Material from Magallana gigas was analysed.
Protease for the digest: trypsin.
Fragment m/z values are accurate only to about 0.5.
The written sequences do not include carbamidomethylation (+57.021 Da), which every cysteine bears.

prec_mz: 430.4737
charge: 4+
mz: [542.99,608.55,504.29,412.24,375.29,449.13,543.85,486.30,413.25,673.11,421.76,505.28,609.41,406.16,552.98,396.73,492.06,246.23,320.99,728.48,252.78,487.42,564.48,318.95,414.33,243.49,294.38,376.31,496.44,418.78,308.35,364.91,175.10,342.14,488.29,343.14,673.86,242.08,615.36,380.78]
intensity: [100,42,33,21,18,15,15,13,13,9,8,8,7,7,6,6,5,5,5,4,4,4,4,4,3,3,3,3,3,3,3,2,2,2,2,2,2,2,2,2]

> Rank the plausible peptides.
TREDLLKDLMEEAR 0.99

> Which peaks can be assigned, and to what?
[(175.10, "y1 +R"), (246.23, "y2 +A"), (375.29, "y3 +E"), (504.29, "y4 +E"), (496.44, "y8++"), (552.98, "y9++ +L"), (615.36, "b5"), (728.48, "b6 +L"), (542.99, "b9++ +KDL"), (608.55, "b10++ +M"), (673.11, "b11++ +E"), (449.13, "b11+++"), (486.30, "b8++ or y4-H2O"), (376.31, "y3 iso1"), (505.28, "y4 iso1")]

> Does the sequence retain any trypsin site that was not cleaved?
missed=2; after R2 and K7.